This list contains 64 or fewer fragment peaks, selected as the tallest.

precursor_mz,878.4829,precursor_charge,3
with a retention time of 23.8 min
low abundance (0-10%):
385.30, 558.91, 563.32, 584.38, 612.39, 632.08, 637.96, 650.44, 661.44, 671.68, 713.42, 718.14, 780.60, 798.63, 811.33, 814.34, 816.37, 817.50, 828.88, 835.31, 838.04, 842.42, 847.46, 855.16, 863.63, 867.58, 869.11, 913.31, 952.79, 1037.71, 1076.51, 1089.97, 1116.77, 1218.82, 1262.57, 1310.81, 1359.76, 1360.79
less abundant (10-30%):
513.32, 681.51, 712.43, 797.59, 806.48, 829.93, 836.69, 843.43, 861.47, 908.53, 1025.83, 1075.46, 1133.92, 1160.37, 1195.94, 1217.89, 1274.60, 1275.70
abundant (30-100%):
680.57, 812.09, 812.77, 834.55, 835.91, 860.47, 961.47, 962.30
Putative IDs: {"KAPASEKPPPAAEPPKEPAKPAEAPK": "high"}
Modifications: none
Chemical formula: C119H193N31O36
Theoretical neutral mass: 2632.4225 Da
Bonds covered: 15 of 25
Observed mass: 2632.427 Da
Residues whose order the peaks leave open: P3-A4, S5-E6, A12-E13, P15-K16, A19-K20, P21-A24, P25-K26
Peak labels: 584.38 (b6) | 612.39 (y6) | 632.08 (y12²⁺ or b19³⁺) | 637.96 (b13²⁺) | 680.57 (y13²⁺) | 712.43 (b7) | 713.42 (b7 M+1) | 780.60 (y15²⁺) | 797.59 (b24³⁺) | 811.33 (y8) | 812.09 (y24³⁺) | 816.37 (y16²⁺) | 829.93 (b25³⁺ or y25-H2O³⁺) | 835.91 (y25³⁺) | 863.63 (b17²⁺) | 908.53 (y9) | 913.31 (y18²⁺) | 961.47 (y19²⁺) | 1025.83 (y20²⁺) | 1037.71 (y10) | 1133.92 (y22²⁺) | 1160.37 (b23²⁺ or y23-H2O²⁺) | 1195.94 (b24²⁺) | 1217.89 (y24²⁺) | 1262.57 (y12) | 1274.60 (b13) | 1275.70 (b13 M+1) | 1359.76 (y13)

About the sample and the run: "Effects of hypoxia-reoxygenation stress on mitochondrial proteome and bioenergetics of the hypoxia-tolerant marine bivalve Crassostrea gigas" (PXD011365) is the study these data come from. The sample analysed here came from Magallana gigas. Recorded for this sample: material: gill mitochondria; extract: phosphoprotein-enriched mitochondrial proteins. Enzyme: trypsin. Peptides were fragmented with CID. Fragment m/z values are accurate only to about 0.5.